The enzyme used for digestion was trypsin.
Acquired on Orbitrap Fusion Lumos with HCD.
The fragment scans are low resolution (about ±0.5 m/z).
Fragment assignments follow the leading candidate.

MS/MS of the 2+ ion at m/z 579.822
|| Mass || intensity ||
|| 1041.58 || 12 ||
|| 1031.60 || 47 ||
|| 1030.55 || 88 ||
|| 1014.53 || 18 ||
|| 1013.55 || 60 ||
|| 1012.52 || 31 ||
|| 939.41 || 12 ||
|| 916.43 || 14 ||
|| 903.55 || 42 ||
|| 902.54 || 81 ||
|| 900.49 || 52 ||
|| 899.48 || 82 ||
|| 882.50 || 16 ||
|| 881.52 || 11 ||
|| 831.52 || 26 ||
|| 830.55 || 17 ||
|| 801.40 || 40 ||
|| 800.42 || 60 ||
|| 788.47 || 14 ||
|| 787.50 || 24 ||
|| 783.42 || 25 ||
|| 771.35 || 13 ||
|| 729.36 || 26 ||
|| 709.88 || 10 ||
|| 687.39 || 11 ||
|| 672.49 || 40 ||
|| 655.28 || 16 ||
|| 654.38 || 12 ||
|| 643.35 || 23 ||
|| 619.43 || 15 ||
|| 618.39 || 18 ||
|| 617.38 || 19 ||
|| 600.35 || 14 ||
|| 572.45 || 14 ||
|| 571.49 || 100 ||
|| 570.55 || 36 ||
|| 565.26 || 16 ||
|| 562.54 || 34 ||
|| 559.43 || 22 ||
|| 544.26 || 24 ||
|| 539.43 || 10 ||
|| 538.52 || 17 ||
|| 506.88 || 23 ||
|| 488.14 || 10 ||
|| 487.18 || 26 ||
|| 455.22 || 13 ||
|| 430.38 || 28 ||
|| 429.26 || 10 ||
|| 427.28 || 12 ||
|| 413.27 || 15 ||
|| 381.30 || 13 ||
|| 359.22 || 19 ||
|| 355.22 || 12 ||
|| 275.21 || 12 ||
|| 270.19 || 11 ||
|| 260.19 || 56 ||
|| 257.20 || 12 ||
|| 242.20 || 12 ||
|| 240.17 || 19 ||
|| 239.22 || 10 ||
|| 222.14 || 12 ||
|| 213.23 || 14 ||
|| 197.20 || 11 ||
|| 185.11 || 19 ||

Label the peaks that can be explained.
260.19 [y2], 359.22 [y3], 430.38 [y4], 559.43 [y5], 672.49 [y6], 787.50 [y7], 902.54 [y8], 1030.55 [y9], 257.20 [b2], 487.18 [b4], 600.35 [b5], 729.36 [b6], 800.42 [b7], 899.48 [b8], 1012.52 [b9], 242.20 [y2-H2O], 413.27 [y4-NH3], 239.22 [b2-H2O], 240.17 [b2-NH3], 355.22 [b3-NH3], 783.42 [b7-NH3], 881.52 [b8-H2O], 882.50 [b8-NH3], 570.55 [precursor-H2O++], 488.14 [b4 isotope], 788.47 [y7 isotope], 900.49 [b8 isotope], 903.55 [y8 isotope], 1031.60 [y9 isotope]

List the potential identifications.
KQDDIEAVIK
Estimated probability: 99%
Runners-up: none

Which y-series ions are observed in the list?
y2, y3, y4, y5, y6, y7, y8 and y9.

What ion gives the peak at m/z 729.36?
It is b6 at m/z 729.36: the first 6 residues (KQDDIE), charge 1+.

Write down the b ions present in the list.
b2, b4, b5, b6, b7, b8 and b9.